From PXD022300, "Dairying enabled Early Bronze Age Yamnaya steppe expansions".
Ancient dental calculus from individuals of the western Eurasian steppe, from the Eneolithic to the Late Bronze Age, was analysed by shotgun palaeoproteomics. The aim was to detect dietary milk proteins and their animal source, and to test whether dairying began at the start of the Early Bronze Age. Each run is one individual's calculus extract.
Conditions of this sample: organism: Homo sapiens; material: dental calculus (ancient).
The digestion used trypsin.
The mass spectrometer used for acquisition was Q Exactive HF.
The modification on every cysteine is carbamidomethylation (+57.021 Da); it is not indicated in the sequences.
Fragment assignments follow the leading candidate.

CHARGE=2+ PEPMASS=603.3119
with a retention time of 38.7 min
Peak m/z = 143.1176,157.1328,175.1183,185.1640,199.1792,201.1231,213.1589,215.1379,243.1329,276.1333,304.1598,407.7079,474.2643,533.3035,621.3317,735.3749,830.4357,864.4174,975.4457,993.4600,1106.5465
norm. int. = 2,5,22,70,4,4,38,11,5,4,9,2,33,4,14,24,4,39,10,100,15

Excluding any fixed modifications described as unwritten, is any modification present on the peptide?
The answer is no.

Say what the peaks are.
m/z 175.1183: y1 +R
m/z 304.1598: y2 +E
m/z 474.2643: y4 +GI
m/z 621.3317: y5 +F
m/z 735.3749: y6 +N
m/z 864.4174: y7 +E
m/z 993.4600: y8 +E
m/z 1106.5465: y9 +L
m/z 213.1589: b2 +VL
m/z 975.4457: y8-H2O
m/z 185.1640: a2
m/z 215.1379: internal-LE-CO
m/z 243.1329: internal-LE

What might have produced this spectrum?
VLEENFGIER, near certain

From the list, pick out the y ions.
y1, y2, y4, y5, y6, y7, y8 and y9.

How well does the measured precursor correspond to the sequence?
Referenced to the computed m/z of 603.3117, the error is +0.4 ppm.